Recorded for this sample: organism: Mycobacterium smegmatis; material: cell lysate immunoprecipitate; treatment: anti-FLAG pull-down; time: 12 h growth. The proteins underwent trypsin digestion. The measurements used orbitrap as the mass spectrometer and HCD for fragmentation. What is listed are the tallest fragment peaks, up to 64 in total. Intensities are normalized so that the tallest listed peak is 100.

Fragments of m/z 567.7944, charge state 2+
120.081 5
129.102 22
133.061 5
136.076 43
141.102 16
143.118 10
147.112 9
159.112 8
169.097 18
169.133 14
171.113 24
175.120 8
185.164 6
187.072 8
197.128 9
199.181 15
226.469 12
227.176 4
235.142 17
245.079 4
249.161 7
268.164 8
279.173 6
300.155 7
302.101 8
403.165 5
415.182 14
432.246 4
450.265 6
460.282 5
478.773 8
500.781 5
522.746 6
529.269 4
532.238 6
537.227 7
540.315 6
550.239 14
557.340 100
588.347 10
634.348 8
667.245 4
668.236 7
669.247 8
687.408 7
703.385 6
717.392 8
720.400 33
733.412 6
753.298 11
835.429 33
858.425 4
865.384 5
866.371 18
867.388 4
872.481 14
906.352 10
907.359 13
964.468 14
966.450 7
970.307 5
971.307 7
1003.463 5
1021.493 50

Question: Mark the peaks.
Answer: y1 at 175.120, y4 at 460.282, y5 at 557.340, y5^2 at 279.173, y6 at 720.400, y7 at 835.429, y8 at 964.468, y9 at 1021.493, b2 at 171.113, b3 at 300.155, b4 at 415.182, y5-NH3 at 540.315, a2 at 143.118, internal PA-CO at 141.102, internal PA at 169.097, internal GE at 187.072, Imm-Y at 136.076

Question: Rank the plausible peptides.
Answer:
1. LGEDYPATIR: firm

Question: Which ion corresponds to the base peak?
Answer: The peak at m/z 557.340 is the ion y5, which here means the last 5 residues (PATIR), charge 1+.

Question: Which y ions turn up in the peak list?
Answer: y1, y4, y5, y6, y7, y8 and y9.

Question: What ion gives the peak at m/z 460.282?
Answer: The ion at m/z 460.282 is y4, corresponding to the last 4 residues (ATIR), charge 1+.